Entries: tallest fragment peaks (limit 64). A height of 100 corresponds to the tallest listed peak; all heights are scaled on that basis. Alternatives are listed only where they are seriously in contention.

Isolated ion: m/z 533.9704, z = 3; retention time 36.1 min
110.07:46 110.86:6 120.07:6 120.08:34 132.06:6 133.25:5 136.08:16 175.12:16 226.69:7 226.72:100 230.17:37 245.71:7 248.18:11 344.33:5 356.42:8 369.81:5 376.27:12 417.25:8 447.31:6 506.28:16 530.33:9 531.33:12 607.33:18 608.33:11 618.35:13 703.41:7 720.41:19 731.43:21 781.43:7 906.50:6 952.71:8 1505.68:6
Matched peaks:
y1 +R: 175.12
y3 +IE: 417.25
y4 +L: 530.33
y6 +NH: 781.43
b2 +(+229.16)-FE: 506.28
b3 +T: 607.33
b4 +L: 720.41
Imm-H: 110.07
Imm-F: 120.08
whole tag: 230.17
Ranking:
  (+229.16)-FETLVNHLIER: almost certain
Modified residues: a TMT 6/10/11-plex tag on the N-terminus; Formula: C70[13C]4H119N18[15N]O20; Theoretical neutral mass: 1598.8983 Da; Precursor error: -5.6 ppm; Explained intensity: 42%; Observed mass: 1598.889 Da

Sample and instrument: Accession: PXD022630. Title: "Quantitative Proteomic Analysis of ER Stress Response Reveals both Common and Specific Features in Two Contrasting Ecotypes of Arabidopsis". Biological source: Arabidopsis thaliana. Sample details: material: whole seedlings. The enzyme used for digestion was trypsin. Mass spectrometer Q Exactive, fragmentation HCD.